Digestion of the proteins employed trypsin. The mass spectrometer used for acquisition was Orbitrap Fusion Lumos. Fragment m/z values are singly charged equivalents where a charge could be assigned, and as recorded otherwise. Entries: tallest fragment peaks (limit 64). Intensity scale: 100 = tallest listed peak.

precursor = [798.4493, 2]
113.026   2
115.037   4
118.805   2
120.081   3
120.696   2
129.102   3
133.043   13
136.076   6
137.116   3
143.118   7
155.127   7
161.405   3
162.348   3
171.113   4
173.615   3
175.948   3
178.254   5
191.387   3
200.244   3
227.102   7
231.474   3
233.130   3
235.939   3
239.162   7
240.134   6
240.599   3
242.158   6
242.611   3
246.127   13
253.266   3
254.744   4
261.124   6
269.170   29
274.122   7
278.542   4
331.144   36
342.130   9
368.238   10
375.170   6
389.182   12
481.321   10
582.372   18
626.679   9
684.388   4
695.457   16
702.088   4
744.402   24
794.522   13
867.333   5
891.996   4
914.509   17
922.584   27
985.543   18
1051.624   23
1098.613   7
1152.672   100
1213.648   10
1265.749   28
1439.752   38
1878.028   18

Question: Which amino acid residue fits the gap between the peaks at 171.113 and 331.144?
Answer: Taking the difference yields 160.031, in agreement with cysteine (C) with carbamidomethylation, residue mass 160.031.

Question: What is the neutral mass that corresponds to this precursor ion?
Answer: 1594.884 Da, from (m/z − 1.00728) × 2.

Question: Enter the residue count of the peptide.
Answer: The peptide has 14 residues.

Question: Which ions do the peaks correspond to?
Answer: 133.043 imm(C(cam)), 137.116 y1-H2O, 143.118 a2, 155.127 y1, 171.113 b2, 246.127 internal-C[+57.0215]I-CO, 269.170 y2, 274.122 internal-C[+57.0215]I, 331.144 b3, 368.238 y3, 375.170 internal-C[+57.0215]IT, 481.321 y4, 582.372 y5, 695.457 y6, 794.522 y7, 922.584 y8, 1051.624 y9, 1152.672 y10, 1265.749 y11

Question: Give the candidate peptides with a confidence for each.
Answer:
1. VAC[+57.0215]ITEQVLTLVNK[+8.0142] - 0.99

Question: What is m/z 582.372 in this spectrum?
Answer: The peak at m/z 582.372 is assigned to y5, which represents the last 5 residues (TLVNK), charge 1+.

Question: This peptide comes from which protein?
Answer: Dolichyl-diphosphooligosaccharide--protein glycosyltransferase subunit 1 (RPN1, P04843), residues 475 to 488.

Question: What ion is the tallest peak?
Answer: The signal at m/z 1152.672 corresponds to y10, namely the last 10 residues (TEQVLTLVNK), charge 1+.

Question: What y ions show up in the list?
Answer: y1, y2, y3, y4, y5, y6, y7, y8, y9, y10 and y11.